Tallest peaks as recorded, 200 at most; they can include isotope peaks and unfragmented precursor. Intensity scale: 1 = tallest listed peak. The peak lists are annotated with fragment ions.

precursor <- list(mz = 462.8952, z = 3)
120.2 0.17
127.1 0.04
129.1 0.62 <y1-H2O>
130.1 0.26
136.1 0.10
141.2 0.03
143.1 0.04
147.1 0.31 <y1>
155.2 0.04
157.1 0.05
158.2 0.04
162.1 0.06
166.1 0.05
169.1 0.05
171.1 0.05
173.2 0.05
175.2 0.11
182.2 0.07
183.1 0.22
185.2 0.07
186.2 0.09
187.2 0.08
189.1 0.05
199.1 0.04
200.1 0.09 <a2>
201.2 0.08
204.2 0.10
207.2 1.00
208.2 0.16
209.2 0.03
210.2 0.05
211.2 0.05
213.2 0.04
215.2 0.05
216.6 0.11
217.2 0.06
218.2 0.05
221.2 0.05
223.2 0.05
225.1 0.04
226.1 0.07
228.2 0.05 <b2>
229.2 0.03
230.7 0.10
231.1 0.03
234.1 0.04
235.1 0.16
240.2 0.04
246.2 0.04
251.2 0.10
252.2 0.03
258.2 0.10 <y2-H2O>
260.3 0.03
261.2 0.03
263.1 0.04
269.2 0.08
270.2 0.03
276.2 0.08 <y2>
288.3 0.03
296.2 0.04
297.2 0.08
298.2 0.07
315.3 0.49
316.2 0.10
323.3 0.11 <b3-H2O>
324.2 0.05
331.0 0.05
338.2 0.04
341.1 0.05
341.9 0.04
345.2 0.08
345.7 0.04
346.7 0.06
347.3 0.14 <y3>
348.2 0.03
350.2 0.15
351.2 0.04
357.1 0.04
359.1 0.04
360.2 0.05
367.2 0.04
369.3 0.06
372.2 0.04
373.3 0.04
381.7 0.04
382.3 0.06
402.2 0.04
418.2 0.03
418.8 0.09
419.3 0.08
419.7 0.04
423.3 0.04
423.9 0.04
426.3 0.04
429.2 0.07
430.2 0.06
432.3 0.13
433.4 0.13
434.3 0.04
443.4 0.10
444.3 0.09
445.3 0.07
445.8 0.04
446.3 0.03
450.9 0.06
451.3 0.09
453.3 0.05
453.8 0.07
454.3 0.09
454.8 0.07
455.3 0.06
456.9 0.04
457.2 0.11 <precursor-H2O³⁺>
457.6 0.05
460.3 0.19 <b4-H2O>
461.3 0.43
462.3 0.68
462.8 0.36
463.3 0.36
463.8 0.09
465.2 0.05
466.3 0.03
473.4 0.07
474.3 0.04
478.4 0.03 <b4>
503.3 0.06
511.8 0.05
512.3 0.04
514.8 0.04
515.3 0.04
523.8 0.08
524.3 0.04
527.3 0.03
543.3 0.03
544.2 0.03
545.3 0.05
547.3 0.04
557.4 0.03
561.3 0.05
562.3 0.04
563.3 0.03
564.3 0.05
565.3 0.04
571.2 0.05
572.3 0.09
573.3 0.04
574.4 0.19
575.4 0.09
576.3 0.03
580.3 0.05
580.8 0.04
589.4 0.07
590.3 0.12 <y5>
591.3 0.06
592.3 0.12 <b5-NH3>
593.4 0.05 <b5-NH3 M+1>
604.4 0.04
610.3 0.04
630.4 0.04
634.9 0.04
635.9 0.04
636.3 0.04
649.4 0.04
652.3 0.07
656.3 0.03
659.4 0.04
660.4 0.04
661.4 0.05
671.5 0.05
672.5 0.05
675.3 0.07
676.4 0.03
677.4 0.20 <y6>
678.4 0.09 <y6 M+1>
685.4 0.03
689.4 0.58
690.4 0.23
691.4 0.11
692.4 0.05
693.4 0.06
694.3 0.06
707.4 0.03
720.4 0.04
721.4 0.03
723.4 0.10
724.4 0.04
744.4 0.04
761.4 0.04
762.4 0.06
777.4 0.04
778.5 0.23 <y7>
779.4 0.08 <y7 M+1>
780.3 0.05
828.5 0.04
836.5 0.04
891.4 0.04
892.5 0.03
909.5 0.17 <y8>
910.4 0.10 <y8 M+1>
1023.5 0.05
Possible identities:
#1 QVLHMTSENAEK | 99%
Modified residues: none | Precursor mass error: +2.1 ppm | Bond coverage: 8 of 11 | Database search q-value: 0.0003 | Source protein: Vitamin B12-dependent ribonucleotide reductase (Nmar_1627, A9A645) | Residues whose order the peaks leave open: Q1-V2, L3-H4, E8-N9

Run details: Sample source (organism): Nitrosopumilus maritimus SCM1. Sample conditions: strain: SCM1; material: whole cells; medium: trace metal clean medium with 1 mM ammonia. Digestion was done with trypsin. The spectra were recorded on Orbitrap Fusion. Fragment tolerance: 0.5 m/z.